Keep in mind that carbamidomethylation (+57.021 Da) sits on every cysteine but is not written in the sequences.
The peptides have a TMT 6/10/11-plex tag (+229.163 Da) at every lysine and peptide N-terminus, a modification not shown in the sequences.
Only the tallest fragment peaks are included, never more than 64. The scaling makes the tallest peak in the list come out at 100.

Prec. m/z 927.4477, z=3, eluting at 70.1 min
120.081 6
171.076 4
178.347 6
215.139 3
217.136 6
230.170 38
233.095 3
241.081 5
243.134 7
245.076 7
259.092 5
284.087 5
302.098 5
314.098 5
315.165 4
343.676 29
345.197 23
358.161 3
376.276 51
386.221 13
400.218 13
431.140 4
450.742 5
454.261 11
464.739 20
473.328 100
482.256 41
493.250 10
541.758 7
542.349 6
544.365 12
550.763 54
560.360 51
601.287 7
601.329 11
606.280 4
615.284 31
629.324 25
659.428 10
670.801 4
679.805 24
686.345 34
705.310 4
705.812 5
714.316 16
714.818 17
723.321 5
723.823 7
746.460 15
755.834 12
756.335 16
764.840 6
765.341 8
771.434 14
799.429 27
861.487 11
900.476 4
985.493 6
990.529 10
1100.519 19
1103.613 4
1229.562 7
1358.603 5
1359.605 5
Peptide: DHFGLEGDEESTMLEDSVSPK
Posterior probability: 99%
Molecular formula: C113[13C]8H188N26[15N]2O44S; Precursor error: -1.8 ppm; Matched intensity: 89%; Cleavages seen: 19 of 20; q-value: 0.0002; Order not fixed by the main ion series: T12-M13
Marked peaks: immonium F at 120.081, internal LE-CO at 215.139, intact tag at 230.170, internal TM at 233.095, internal EE-H2O at 241.081, internal LE at 243.134, internal DE at 245.076, internal EE at 259.092, internal EGD-H2O at 284.087, internal EGD at 302.098, b3²⁺ at 315.165, b4²⁺ at 343.676, b1 at 345.197, internal LED at 358.161, y1 at 376.276, b5²⁺ at 400.218, internal EGDE at 431.140, a2 at 454.261, b6²⁺ at 464.739, y2 at 473.328, b2 at 482.256, b7²⁺ at 493.250, b8-H2O²⁺ at 541.758, y3-H2O at 542.349, b8²⁺ at 550.763, y3 at 560.360, a3 at 601.329, b9-H2O²⁺ at 606.280, b9²⁺ at 615.284, b3 at 629.324, y4 at 659.428, b10-H2O²⁺ at 670.801, b10²⁺ at 679.805, b4 at 686.345, b11-H2O²⁺ at 714.316, b11-H2O²⁺ 13C at 714.818, b11²⁺ at 723.321, b11²⁺ 13C at 723.823, y5 at 746.460, b12-H2O²⁺ at 764.840, b12-H2O²⁺ 13C at 765.341, a5 at 771.434, b5 at 799.429, y6 at 861.487, b7 at 985.493, y7 at 990.529, b8 at 1100.519, y8 at 1103.613, b9 at 1229.562, b10 at 1358.603, b10 13C at 1359.605

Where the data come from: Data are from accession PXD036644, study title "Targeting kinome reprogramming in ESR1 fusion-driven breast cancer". Organisms in this study: Homo sapiens and Mus musculus. Peptides were generated by digestion with trypsin. Acquisition: HCD on LTQ Orbitrap.